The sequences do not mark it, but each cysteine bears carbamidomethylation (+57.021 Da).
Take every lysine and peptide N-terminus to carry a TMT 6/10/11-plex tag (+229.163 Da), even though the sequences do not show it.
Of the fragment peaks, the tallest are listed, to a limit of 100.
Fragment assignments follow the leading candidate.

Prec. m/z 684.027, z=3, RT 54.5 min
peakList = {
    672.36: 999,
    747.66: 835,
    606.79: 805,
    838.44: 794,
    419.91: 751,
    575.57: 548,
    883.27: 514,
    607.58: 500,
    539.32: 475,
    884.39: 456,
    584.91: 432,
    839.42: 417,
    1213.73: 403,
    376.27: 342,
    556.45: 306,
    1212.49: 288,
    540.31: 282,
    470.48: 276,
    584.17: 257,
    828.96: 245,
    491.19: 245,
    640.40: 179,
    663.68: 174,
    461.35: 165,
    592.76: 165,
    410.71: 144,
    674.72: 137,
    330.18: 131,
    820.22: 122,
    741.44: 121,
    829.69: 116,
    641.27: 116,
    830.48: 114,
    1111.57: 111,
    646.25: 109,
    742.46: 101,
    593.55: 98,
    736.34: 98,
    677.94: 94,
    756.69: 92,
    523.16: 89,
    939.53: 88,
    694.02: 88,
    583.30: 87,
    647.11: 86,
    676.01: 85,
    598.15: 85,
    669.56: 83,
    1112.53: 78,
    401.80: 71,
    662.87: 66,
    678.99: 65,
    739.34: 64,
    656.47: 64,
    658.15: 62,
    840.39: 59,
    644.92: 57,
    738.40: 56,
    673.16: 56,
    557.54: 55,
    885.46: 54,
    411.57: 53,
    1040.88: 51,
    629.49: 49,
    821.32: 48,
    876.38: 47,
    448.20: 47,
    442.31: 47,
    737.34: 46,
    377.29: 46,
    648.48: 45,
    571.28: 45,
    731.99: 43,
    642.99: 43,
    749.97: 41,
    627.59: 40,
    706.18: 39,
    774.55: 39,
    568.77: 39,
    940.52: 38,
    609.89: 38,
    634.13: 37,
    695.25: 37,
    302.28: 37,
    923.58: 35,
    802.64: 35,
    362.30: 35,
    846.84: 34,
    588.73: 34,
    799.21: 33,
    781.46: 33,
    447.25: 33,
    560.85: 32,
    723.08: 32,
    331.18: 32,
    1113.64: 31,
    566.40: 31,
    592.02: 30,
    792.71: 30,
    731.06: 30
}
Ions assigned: 376.27 -> y(1) +K | 539.32 -> y(2) +Y | 640.40 -> y(3) +T | 741.44 -> y(4) +T | 838.44 -> y(5) +P | 419.91 -> y(5)++ | 939.53 -> y(6) +T | 470.48 -> y(6)++ | 584.17 -> y(8)++ +PM | 736.34 -> b(4) | 491.19 -> b(6)++ +FP | 1111.57 -> b(7) +M | 556.45 -> b(7)++ | 1212.49 -> b(8) +T | 606.79 -> b(8)++ | 756.69 -> b(11)++ +PTT | 461.35 -> y(6)-H2O++ | 828.96 -> b(12)-H2O++ | 377.29 -> y(1) isotope | 737.34 -> b(4) isotope | 839.42 -> y(5) isotope | 940.52 -> y(6) isotope | 1112.53 -> b(7) isotope
Top candidate: TFEEFPMTPTTYK
ID confidence: 0.99
Formula: C90[13C]8H146N16[15N]2O27S
Intensity explained: 40%
Bond coverage: 9 of 12
Protein: Vascular endothelial growth factor receptor 3 (FLT4, P35916)
Residues: 1254-1266
Organism: Homo sapiens
Precursor neutral mass: 2049.059 Da
Residues the ladder does not order: T1-E4

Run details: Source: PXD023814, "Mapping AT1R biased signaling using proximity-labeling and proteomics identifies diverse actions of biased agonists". The sample comes from Homo sapiens. Sample details: material: cells (streptavidin-enriched proximity-labeled proteins); genotype: doxycycline-inducible AT1R-APEX overexpression; extract: biotin-streptavidin enrichment; method: TMT multiplexed labeling, Orbitrap. Digested with trypsin. The data were collected using CID fragmentation. Fragment m/z values are accurate only to about 0.5.